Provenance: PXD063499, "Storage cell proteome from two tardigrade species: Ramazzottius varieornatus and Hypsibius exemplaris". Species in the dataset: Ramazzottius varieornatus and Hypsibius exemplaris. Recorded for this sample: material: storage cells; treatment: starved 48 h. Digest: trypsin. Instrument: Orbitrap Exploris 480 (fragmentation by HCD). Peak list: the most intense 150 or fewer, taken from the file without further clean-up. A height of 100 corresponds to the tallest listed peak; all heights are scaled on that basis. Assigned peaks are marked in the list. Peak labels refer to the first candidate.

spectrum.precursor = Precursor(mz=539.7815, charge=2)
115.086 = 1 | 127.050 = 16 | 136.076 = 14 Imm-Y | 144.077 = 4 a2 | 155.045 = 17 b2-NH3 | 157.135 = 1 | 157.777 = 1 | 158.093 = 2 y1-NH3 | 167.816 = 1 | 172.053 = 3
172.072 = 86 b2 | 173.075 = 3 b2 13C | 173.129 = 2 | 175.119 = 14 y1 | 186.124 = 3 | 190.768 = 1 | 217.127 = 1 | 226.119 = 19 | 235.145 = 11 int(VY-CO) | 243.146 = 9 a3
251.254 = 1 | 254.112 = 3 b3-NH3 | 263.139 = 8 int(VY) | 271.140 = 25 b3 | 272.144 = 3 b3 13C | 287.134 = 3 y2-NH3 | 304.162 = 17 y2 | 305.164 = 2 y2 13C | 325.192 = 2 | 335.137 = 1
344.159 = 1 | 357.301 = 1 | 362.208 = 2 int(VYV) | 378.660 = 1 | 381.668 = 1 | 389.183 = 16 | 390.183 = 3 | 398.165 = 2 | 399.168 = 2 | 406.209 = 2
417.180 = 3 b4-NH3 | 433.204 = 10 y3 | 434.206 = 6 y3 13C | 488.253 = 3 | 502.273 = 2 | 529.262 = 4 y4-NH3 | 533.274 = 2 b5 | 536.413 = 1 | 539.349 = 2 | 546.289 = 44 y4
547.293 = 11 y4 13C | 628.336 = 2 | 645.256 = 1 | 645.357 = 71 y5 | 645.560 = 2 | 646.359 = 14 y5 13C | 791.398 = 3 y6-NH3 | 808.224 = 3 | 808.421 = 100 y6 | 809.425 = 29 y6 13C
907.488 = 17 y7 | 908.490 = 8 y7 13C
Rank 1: GNVYVLEER, probability 0.99
Monoisotopic mass: 1077.5455 Da
Share of listed intensity explained: 84%
Backbone bonds with an ion: 7 of 8
Observed mass: 1077.548 Da
Order not fixed by the main ion series: G1-N2